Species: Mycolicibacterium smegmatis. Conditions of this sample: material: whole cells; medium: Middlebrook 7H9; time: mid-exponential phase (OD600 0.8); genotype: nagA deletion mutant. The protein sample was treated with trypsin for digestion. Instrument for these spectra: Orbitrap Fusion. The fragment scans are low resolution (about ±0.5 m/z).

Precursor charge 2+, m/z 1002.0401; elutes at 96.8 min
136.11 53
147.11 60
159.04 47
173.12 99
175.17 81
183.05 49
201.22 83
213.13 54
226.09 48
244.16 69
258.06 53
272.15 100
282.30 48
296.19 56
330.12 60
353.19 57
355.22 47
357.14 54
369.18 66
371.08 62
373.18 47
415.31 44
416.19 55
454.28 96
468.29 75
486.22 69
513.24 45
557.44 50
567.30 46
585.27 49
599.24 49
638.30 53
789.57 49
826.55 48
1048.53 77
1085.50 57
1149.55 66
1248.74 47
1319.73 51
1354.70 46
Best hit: VGDITVVAVTGTVDM(+15.99)LTAPK
Estimated confidence: high
Calculated mass: 2002.0656 Da
Error: +0.0 ppm
Intensity explained: 36%
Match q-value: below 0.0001
Observed mass: 2002.066 Da
Explained peaks: 147.11 (y1); 226.09 (y2-H2O); 244.16 (y2 or a3); 272.15 (b3); 416.19 (y4); 468.29 (b5-H2O); 486.22 (b5); 567.30 (b6-H2O); 585.27 (b6); 826.55 (a9); 1048.53 (y10); 1149.55 (y11); 1248.74 (y12); 1319.73 (y13)